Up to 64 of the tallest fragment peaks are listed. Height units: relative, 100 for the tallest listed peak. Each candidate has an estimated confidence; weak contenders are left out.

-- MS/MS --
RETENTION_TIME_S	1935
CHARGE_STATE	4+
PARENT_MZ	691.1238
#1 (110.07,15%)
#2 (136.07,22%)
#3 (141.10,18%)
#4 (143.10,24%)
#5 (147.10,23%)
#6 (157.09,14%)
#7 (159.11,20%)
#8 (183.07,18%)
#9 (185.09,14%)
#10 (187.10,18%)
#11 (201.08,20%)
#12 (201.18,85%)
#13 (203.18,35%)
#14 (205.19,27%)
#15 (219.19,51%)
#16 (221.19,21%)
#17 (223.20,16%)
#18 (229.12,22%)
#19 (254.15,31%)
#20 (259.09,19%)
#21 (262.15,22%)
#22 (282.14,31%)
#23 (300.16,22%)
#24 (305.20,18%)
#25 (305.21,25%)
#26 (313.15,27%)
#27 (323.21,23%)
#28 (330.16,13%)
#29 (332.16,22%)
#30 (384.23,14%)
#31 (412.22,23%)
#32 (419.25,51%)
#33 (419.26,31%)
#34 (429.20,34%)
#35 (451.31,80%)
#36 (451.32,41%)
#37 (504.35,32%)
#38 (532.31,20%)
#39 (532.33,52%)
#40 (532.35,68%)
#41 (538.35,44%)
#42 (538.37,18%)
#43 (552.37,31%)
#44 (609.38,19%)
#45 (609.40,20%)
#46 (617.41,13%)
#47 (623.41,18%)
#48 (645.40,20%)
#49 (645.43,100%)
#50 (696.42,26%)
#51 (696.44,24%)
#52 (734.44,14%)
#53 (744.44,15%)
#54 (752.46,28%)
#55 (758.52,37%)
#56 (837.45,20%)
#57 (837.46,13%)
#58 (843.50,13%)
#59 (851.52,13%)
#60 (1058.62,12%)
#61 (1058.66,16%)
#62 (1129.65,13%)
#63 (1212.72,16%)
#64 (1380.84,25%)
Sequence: (ac)-ASVEIAQQVPTNVTETEAVEATK(itraq8)
Confidence: probable
Mods: acetylation on the N-terminus and an iTRAQ 8-plex tag on K23; Precursor mass error: +11.8 ppm; Intensity explained: 13%; Bonds covered: 7 of 22; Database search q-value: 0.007; Neutral mass: 2760.466 Da; Order not shown by the fragments: A1-V3, I5-A18
Ion assignments:
y1: 451.32
b4: 429.20
y2: 552.37
y4: 752.46
tag ion: 305.21
b3: 300.16
y3: 623.41
y4-H2O: 734.44
y5: 851.52

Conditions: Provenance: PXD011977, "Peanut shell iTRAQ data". Sample source (organism): Arachis hypogaea. Conditions of this sample: run type: fraction series; material: shell; extract: high-pH reversed-phase peptide fraction; itraq channels: mixed treatment conditions. Protease for the digest: trypsin. Run on TripleTOF 5600.